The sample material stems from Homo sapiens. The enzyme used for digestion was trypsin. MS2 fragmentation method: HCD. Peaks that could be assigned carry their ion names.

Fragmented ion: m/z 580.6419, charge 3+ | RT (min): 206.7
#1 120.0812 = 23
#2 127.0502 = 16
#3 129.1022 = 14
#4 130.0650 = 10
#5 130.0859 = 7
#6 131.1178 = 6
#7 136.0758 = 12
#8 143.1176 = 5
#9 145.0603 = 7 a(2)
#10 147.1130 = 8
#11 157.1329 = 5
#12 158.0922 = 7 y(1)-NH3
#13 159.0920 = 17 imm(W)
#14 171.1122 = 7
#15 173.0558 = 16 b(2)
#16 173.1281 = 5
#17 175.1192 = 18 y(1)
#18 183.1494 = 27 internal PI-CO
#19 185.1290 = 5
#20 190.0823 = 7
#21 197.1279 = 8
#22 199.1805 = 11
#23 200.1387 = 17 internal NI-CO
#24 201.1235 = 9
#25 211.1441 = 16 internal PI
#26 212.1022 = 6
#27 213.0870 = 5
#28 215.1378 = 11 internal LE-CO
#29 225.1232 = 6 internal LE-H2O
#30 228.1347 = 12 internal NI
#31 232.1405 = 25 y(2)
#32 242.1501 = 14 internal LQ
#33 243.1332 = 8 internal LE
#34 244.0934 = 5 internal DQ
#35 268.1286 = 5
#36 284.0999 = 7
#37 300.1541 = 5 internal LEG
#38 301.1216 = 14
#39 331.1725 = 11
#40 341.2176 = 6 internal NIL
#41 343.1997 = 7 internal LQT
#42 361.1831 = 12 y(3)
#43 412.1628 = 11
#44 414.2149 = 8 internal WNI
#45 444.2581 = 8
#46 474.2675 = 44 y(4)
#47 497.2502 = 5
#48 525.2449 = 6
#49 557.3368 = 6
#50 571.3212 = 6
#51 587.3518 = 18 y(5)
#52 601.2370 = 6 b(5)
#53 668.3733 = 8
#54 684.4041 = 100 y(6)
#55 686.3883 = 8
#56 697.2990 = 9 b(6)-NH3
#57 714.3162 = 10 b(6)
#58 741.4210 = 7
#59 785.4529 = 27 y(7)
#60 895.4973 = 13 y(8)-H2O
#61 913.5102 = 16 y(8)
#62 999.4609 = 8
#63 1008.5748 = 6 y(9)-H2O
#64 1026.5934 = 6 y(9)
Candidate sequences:
1. GDQWNILQTPILEGR	0.99
PTMs: none | Precursor mass error: +2.1 ppm | Intensity explained: 64% | Cleavages seen: 11 of 14 | Protein's organism: Homo sapiens | Measured neutral mass: 1738.904 Da